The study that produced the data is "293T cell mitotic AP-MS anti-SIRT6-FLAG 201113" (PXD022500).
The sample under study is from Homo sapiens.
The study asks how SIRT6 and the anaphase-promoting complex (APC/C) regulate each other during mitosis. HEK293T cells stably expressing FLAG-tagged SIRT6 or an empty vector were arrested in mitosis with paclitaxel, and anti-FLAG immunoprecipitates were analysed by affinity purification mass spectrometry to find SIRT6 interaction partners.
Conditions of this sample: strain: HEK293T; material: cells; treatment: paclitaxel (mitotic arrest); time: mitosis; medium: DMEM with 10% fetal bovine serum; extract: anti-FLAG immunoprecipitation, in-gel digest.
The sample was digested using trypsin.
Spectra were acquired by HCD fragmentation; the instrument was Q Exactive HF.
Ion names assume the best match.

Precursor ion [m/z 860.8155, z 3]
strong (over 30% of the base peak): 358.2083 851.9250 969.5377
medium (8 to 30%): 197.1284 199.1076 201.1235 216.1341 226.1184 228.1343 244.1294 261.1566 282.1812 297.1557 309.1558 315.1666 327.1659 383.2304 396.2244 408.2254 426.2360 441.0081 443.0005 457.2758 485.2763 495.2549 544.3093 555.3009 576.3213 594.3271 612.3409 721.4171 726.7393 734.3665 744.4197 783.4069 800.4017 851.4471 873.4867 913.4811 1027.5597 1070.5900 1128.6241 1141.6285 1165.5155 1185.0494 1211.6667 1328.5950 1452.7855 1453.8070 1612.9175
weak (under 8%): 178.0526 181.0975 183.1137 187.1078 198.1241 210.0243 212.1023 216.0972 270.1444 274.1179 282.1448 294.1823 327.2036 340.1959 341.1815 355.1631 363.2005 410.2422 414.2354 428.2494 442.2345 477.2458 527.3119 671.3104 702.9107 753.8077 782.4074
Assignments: y3 358.2083, y9 969.5377, internal PQ 226.1184, y9^2 485.2763, y7 744.4197, y5 544.3093, y11 1141.6285, internal VP 197.1284, b12 1128.6241, y10 1070.5900, internal TPQ 327.1659, b2 201.1235, internal TPQ-H2O 309.1558, y2 261.1566, y2-NH3 244.1294, internal VGA 228.1343, internal PT 199.1076, internal PQTV 426.2360, b3-H2O 282.1812, y4 457.2758, internal SVGA 315.1666, internal PTIA 383.2304, b11 1027.5597, y14 1452.7855, internal SK 216.1341, b2-H2O 183.1137, b5-H2O 410.2422, y3-NH3 341.1815, internal KPT 327.2036, b5 428.2494, internal PN 212.1023, internal PT-H2O 181.0975, internal SKPT 414.2354, b6 527.3119, y3-H2O 340.1959, internal SV 187.1078, internal ATP 270.1444, internal PQ-CO 198.1241
Hits:
1) LSVGAVSSKPTTPTIATPQTVSVPNK (99%)
Calculated monoisotopic mass: 2579.4170 Da
Precursor mass error: +3.0 ppm
Backbone bonds with an ion: 13 of 25
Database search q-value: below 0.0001
Protein: Transcription initiation factor TFIID subunit 9B (TAF9B, Q9HBM6)
Location: 146-171
Protein's organism: Homo sapiens
Observed mass: 2579.425 Da